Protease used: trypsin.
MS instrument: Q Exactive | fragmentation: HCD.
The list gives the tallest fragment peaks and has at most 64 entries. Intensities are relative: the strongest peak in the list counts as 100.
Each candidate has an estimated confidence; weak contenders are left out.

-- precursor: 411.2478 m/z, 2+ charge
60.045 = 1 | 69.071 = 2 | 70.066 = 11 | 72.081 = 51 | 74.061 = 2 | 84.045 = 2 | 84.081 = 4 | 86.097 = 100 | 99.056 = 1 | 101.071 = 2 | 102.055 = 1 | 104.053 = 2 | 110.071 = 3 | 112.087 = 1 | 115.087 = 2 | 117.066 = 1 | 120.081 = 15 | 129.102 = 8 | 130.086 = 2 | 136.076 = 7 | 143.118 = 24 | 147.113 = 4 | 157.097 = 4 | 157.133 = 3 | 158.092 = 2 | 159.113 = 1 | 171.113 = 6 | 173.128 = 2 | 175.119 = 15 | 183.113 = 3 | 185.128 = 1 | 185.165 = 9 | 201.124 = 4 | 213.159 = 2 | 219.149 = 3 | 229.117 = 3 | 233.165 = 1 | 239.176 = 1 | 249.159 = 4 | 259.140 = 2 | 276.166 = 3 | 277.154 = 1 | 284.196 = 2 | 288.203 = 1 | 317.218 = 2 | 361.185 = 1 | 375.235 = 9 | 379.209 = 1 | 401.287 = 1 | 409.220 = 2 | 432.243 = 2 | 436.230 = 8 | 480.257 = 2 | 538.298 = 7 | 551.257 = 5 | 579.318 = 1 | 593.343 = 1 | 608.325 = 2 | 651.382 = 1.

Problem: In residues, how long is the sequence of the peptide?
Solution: Residues: 7.

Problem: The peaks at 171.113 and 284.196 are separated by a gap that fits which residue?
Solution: Spacing 113.083 -> leucine or isoleucine (L/I), residue mass 113.084.

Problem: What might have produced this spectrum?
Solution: GLLYVTR
Certainty: good, 95%
Alternatives: none close

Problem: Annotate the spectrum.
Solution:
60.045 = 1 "?" | 69.071 = 2 "?" | 70.066 = 11 "?" | 72.081 = 51 "immonium V" | 74.061 = 2 "immonium T" | 84.045 = 2 "?" | 84.081 = 4 "?" | 86.097 = 100 "immonium L/I" | 99.056 = 1 "?" | 101.071 = 2 "?" | 102.055 = 1 "?" | 104.053 = 2 "?" | 110.071 = 3 "?" | 112.087 = 1 "immonium R-NH3" | 115.087 = 2 "?" | 117.066 = 1 "?" | 120.081 = 15 "?" | 129.102 = 8 "?" | 130.086 = 2 "?" | 136.076 = 7 "immonium Y" | 143.118 = 24 "a2" | 147.113 = 4 "?" | 157.097 = 4 "?" | 157.133 = 3 "?" | 158.092 = 2 "y1-NH3" | 159.113 = 1 "?" | 171.113 = 6 "b2" | 173.128 = 2 "internal-VT-CO" | 175.119 = 15 "y1" | 183.113 = 3 "internal-VT-H2O" | 185.128 = 1 "?" | 185.165 = 9 "?" | 201.124 = 4 "internal-VT" | 213.159 = 2 "?" | 219.149 = 3 "?" | 229.117 = 3 "?" | 233.165 = 1 "?" | 239.176 = 1 "?" | 249.159 = 4 "internal-LY-CO" | 259.140 = 2 "y2-NH3" | 276.166 = 3 "y2" | 277.154 = 1 "internal-LY" | 284.196 = 2 "b3" | 288.203 = 1 "?" | 317.218 = 2 "?" | 361.185 = 1 "?" | 375.235 = 9 "y3" | 379.209 = 1 "?" | 401.287 = 1 "?" | 409.220 = 2 "?" | 432.243 = 2 "?" | 436.230 = 8 "?" | 480.257 = 2 "?" | 538.298 = 7 "y4" | 551.257 = 5 "?" | 579.318 = 1 "?" | 593.343 = 1 "?" | 608.325 = 2 "?" | 651.382 = 1 "y5".

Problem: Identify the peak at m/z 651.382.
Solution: The peak at m/z 651.382 is assigned to y5, which represents the last 5 residues (LYVTR), charge 1+.

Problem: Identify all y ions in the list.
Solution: y1, y2, y3, y4 and y5.